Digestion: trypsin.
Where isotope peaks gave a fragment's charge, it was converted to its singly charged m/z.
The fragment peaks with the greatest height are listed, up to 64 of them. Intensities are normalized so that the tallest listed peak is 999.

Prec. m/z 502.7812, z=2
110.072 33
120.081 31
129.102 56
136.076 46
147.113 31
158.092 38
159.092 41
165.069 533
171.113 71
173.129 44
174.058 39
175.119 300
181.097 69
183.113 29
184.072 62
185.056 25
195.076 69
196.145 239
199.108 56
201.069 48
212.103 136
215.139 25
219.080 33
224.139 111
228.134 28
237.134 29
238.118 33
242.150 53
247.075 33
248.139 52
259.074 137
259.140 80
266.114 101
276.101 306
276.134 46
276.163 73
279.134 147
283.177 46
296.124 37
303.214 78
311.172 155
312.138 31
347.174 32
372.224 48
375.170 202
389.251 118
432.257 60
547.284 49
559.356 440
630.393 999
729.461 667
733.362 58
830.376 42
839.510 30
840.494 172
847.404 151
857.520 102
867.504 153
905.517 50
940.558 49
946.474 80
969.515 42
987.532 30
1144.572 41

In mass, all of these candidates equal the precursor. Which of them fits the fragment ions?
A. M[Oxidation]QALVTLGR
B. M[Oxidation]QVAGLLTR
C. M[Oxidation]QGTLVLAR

M[Oxidation]QVAGLLTR, option B. b and y ions matched to peaks: 4 for A, 9 for B and 4 for C.

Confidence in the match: 99%
Peak identities: 158.09 y1-NH3+ | 171.11 VA internal | 175.12 y1+ | 212.10 b2-CH4SO+ | 215.14 LT internal | 228.13 QV internal | 242.15 AGL internal | 259.07 b2-NH3+ | 259.14 y2-NH3+ | 276.10 b2+ | 276.16 y2+ | 311.17 b3-CH4SO+ | 347.17 a3+ | 372.22 y3-NH3+ | 375.17 b3+ | 389.25 y3+ | 559.36 y5+ | 630.39 y6+ | 729.46 y7+ | 839.51 y8-H2O+ | 840.49 y8-NH3+ | 857.52 y8+